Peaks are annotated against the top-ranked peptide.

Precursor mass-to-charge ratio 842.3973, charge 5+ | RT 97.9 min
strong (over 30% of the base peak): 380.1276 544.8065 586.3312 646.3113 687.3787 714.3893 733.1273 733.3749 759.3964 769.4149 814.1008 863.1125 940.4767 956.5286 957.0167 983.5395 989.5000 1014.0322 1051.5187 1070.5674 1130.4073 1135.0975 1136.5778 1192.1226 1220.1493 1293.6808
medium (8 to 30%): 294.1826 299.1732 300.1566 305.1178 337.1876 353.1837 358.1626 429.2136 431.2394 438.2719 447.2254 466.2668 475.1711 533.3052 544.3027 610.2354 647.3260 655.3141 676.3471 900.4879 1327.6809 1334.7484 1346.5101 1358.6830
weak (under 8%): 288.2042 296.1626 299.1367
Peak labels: y6 = 655.31, y9 = 983.54, y17++ = 956.53, y18++ = 1014.03, y18+++ = 676.35, y19++ = 1070.57, y20++ = 1135.10, y22++ = 1220.15, y23++ = 1293.68, b5 = 610.24, b9 = 1130.41, b11 = 1346.51, y12-H2O = 1334.75, GLE internal = 300.16, DEL internal = 358.16, CFE internal = 380.13, EFGL internal = 447.23, TDEE internal = 475.17
Possible identities:
  TYTDEEFDELCFEFGLELDEITSEKQIISKEQGHGK	high, 90%
Modifications: none
Theoretical neutral mass: 4206.9467 Da
Precursor mass error: +0.8 ppm
Matched intensity: 40%
Cleavages seen: 11 of 35
Source protein: Phenylalanine--tRNA ligase beta subunit (Farsb, Q9WUA2)
Measured neutral mass: 4206.950 Da
Order taken from the database: T1-E5, E6-E9, L10-C11, F12-E13, G15-L16, E20-I27, I28-K30, E31-K36

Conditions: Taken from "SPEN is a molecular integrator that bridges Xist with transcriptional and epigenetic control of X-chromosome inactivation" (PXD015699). Organism(s): Mus musculus. Sample conditions: material: nuclear extract; extract: GFP-trap immunoprecipitate. Digestion of the proteins employed trypsin. Mass spectrometer: Q Exactive HF-X. Fragmentation method: HCD.